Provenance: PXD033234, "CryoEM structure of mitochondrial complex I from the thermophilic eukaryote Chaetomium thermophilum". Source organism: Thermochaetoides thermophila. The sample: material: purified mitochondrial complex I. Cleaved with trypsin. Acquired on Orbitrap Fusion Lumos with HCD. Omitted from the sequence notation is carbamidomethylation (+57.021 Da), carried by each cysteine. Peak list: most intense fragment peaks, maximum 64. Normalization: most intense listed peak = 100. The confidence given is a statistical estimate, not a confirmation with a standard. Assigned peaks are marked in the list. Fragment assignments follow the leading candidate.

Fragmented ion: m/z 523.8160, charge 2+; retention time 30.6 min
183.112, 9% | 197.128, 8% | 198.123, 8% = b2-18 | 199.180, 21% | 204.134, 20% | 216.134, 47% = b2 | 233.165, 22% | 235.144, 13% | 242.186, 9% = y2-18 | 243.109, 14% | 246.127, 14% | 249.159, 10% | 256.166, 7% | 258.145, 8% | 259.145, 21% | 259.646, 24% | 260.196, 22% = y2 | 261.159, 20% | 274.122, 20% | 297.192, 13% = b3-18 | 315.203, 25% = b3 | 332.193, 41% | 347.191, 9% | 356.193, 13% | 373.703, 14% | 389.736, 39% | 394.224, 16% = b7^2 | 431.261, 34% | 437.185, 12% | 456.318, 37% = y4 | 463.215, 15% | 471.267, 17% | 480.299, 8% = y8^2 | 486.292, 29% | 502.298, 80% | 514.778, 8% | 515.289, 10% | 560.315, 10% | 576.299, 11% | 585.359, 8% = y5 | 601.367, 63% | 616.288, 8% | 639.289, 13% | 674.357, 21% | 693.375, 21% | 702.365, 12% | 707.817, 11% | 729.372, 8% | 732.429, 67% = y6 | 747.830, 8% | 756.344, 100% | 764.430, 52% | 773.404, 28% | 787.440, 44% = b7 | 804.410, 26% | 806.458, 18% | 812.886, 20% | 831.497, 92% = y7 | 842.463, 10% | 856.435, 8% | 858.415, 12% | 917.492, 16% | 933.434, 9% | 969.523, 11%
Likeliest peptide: SKVFEPVLK
How sure: 99%
PTMs: none
Bonds covered: 6 of 8
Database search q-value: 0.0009
Order not fixed by the main ion series: P6-V7, L8-K9